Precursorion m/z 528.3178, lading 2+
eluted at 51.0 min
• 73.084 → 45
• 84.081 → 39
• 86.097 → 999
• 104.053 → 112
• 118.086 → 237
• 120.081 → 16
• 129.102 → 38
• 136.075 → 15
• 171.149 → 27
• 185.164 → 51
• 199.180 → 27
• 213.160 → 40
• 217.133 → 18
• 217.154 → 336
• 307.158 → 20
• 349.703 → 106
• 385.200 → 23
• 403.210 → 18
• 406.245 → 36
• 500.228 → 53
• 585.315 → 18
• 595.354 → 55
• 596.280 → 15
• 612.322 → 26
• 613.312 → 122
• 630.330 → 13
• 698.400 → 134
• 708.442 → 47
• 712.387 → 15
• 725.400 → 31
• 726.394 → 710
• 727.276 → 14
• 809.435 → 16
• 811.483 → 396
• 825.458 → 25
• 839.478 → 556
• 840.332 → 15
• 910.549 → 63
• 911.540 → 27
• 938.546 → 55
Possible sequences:
1. MPRDILIVV (99%)
Formula: C48H86N12O12S | Theoretical neutral mass: 1054.6209 Da | Error: +0.2 ppm | Intensity explained: 88% | Bond coverage: 6 of 8 | Protein's organism: Homo sapiens | Measured neutral mass: 1054.621 Da | Residues whose order the peaks leave open: M1-R3
Peaks accounted for: 86.097 L/I immonium, 726.394 b6+, 839.478 b7+, 811.483 a7+, 217.154 y2+, 118.086 y1+, 698.400 a6+, 613.312 b5+, 104.053 M immonium, 910.549 a8+, 938.546 b8+, 595.354 int PRDIL, 500.228 b4+, 185.164 int IV-CO, 708.442 int PRDILI, 213.160 int IV, 385.200 b3+, 307.158 b5++, 585.315 a5+, 596.280 b5-NH3+

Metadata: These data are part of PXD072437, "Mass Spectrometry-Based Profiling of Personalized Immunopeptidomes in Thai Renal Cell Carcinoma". Source species: Homo sapiens. The sample: material: kidney tumour tissue; clinical group: renal cell carcinoma; extract: HLA class I immunopeptides (W6/32 immunoprecipitation); fraction: 7. Enzyme: none (no digestion step). Data were collected on Q Exactive HF.